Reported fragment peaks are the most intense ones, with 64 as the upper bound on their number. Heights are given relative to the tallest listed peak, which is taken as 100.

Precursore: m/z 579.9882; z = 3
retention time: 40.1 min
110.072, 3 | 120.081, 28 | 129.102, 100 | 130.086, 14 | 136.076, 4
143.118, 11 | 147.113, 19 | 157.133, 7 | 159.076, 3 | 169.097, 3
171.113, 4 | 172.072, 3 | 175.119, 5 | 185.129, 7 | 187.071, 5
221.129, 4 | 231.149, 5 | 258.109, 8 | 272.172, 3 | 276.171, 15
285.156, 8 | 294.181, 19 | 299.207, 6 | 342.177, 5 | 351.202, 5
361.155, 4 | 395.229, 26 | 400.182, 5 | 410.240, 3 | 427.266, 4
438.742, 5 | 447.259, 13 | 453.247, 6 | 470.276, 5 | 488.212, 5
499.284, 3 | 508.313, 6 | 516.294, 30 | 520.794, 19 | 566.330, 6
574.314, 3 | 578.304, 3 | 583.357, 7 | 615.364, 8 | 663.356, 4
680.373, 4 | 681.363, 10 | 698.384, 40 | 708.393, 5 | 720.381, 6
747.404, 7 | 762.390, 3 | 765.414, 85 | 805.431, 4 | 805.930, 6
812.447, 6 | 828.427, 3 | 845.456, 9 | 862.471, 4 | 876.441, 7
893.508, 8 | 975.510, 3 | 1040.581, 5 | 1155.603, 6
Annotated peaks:
147.113 → y1 +K
294.181 → y2 +F
395.229 → y3 +T
508.313 → y4 +I
708.393 → y6 +EA
765.414 → y7 +G
893.508 → y8 +K
447.259 → y8^2
1040.581 → y9 +F
520.794 → y9^2
1155.603 → y10 +D
578.304 → y10^2
663.356 → y12^2 +GI
720.381 → y13^2 +N
805.431 → y15^2 +GI
299.207 → b3 +KGI
470.276 → b5 +NG
583.357 → b6 +I
698.384 → b7 +D
845.456 → b8 +F
129.102 → y1-H2O
130.086 → y1-NH3
276.171 → y2-H2O
747.404 → y7-H2O
438.742 → y8-NH3^2
169.097 → b2-NH3
453.247 → b5-NH3
566.330 → b6-NH3
680.373 → b7-H2O
681.363 → b7-NH3
828.427 → b8-NH3
574.314 → prec-NH3^3
143.118 → GI-CO internal
157.133 → AI-CO internal
159.076 → GE-CO internal
171.113 → GI internal
172.072 → NG internal
185.129 → AI internal
187.071 → GE internal
258.109 → GEA internal
285.156 → GIN internal
342.177 → GING internal
400.182 → NGID internal
120.081 → F immonium
805.930 → y15^2 M+1
Peptide call: KGINGIDFKGEAITFK - 0.99
Mods: none
Elemental formula: C80H128N20O23
Theoretical neutral mass: 1736.9461 Da
Error: -1.9 ppm
Matched intensity: 84%
Cleavages seen: 13 of 15
Protein: Ceramide transfer protein (CERT1, Q9Y5P4)
Protein's organism: Homo sapiens
Observed mass: 1736.943 Da
Residues the ladder does not order: G2-I3, E11-A12

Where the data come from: Species of origin: Homo sapiens. Fragmented using HCD.